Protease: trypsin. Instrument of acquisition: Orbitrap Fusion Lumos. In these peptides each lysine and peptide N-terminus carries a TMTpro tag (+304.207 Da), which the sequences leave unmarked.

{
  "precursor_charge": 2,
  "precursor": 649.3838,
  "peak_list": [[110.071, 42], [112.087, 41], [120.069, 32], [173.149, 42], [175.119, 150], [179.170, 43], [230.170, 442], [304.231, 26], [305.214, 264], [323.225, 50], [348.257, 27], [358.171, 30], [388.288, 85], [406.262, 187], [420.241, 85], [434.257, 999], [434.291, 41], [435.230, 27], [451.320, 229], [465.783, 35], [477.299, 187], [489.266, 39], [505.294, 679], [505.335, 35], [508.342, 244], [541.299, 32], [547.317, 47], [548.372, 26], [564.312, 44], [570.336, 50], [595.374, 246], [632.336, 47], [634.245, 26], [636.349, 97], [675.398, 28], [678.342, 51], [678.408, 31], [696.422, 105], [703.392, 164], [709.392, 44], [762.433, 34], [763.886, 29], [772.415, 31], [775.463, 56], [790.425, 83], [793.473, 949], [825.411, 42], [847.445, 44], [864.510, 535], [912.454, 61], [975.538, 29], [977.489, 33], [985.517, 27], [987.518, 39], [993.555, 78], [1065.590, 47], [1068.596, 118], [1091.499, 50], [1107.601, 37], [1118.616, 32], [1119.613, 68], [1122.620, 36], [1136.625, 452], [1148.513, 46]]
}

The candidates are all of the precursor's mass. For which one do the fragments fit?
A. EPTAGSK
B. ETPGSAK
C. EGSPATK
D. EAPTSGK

EAPTSGK, option D. Matched fragment ions of the b and y series: 6 for A, 4 for B, 4 for C and 11 for D.

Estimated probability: 0.99
Ions assigned: 451.32 [y1], 508.34 [y2], 595.37 [y3], 696.42 [y4], 793.47 [y5], 864.51 [y6], 434.26 [b1], 505.29 [b2], 703.39 [b4], 790.43 [b5], 847.45 [b6], 434.29 [y1-NH3], 678.41 [y4-H2O], 775.46 [y5-H2O], 772.42 [b5-H2O], 406.26 [a1], 477.30 [a2], 675.40 [a4], 762.43 [a5], 305.21 [tag ion]